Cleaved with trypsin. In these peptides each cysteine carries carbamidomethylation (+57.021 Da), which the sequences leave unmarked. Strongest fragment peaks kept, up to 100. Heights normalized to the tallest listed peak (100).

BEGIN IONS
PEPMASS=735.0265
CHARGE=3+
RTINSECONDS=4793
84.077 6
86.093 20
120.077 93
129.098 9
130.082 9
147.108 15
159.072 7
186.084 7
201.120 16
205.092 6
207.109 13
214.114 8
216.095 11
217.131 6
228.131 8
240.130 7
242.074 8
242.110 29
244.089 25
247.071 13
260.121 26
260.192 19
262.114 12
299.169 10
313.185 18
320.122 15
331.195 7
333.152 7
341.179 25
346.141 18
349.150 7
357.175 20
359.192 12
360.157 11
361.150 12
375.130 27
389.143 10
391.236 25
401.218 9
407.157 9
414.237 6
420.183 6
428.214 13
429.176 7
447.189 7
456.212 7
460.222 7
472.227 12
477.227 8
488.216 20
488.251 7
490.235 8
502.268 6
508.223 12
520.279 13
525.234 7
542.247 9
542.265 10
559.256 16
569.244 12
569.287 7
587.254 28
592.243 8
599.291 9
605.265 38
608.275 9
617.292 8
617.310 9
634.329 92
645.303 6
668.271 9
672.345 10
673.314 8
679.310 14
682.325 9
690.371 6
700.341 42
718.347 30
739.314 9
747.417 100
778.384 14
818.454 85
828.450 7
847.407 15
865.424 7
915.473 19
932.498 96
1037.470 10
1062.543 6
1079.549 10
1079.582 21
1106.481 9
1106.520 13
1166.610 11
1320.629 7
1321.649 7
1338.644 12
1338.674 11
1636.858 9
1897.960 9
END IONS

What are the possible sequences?
- TGTVMDIFGDSFNAINEMIK (99%)

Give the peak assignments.
242.110: b(3)-H2O
260.121: b(3)
260.192: y(2)
341.179: b(4)-H2O
349.150: int(SFN)
359.192: b(4)
391.236: y(3)
401.218: y(7)-NH3(2+)
407.157: int(FGDS)
428.214: int(AINE)
472.227: b(5)-H2O
490.235: b(5)
502.268: y(4)-H2O
520.279: y(4)
587.254: b(6)-H2O
605.265: b(6)
617.292: y(5)-NH3
634.329: y(5)
700.341: b(7)-H2O
718.347: b(7)
747.417: y(6)
818.454: y(7)
847.407: b(8)-H2O
865.424: b(8)
915.473: y(8)-NH3
932.498: y(8)
1037.470: b(10)
1062.543: y(9)-NH3
1079.549: y(9)
1106.481: b(11)-H2O
1166.610: y(10)
1320.629: y(12)-H2O
1338.644: y(12)

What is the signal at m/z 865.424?
Ion b(8) is the peak at m/z 865.424: the first 8 residues (TGTVMDIF), charge 1+.